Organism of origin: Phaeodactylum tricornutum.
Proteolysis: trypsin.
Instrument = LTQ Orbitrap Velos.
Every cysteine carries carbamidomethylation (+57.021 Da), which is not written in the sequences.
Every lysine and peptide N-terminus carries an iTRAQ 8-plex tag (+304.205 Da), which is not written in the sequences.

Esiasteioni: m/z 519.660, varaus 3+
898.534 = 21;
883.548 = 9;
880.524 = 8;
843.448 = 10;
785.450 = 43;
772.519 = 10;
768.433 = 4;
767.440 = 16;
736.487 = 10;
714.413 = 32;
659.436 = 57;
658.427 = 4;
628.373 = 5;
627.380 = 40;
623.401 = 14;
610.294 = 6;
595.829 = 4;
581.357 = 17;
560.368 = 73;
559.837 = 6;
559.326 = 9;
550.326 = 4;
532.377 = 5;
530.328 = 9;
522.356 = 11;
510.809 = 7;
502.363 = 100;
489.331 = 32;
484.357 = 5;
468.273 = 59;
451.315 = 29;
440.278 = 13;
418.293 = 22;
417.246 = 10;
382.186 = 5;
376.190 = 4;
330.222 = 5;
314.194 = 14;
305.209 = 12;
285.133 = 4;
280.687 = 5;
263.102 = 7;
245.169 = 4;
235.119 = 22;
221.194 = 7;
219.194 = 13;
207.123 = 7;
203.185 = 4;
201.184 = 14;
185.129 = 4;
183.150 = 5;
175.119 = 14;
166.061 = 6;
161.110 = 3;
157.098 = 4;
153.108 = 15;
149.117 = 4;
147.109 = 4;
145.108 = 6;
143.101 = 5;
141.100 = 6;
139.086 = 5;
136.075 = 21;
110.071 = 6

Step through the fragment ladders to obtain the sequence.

Precursor (3+) at m/z 519.660: neutral mass 1555.958 Da.

Series: y; read from: C-terminus; start: water plus a proton (19.018):
y1 175.119: +156.101 = R
y3 417.246: +242.127 = a gap, perhaps E + L/I
y4 530.328: +113.082 = L/I
y5 627.380: +97.052 = P
y6 714.413: +87.033 = S
y7 785.450: +71.037 = A
y8 898.534: +113.084 = L/I
Last y ion to MH+: 658.43 = residues not identified by this step

b series from the N-terminal end, starting value H+ (1.007):
b1 418.293: +417.286 = L/I with the terminal +304.21
b2 489.331: +71.038 = A
b3 560.368: +71.037 = A
b4 659.436: +99.068 = V
b5 772.519: +113.083 = L/I

So far the sequence reads LAAVLASPL<gap 242.127>R, with masses in place of the unread parts. L stands for leucine or isoleucine, which have the same mass.

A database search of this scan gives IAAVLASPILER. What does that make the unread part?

The gap of 242.127 is LE, calculated 242.127.
Calculated mass 1555.960 Da; observed 1555.958 Da.

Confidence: 0.99
Peak identities: [(175.119, "y1"), (185.129, "internal LA"), (305.209, "cleaved tag"), (314.194, "y5 2+"), (417.246, "y3"), (418.293, "b1"), (489.331, "b2"), (530.328, "y4"), (532.377, "a3"), (560.368, "b3"), (627.380, "y5"), (659.436, "b4"), (714.413, "y6"), (767.440, "y7-H2O"), (768.433, "y7-NH3"), (772.519, "b5"), (785.450, "y7"), (880.524, "y8-H2O"), (898.534, "y8")]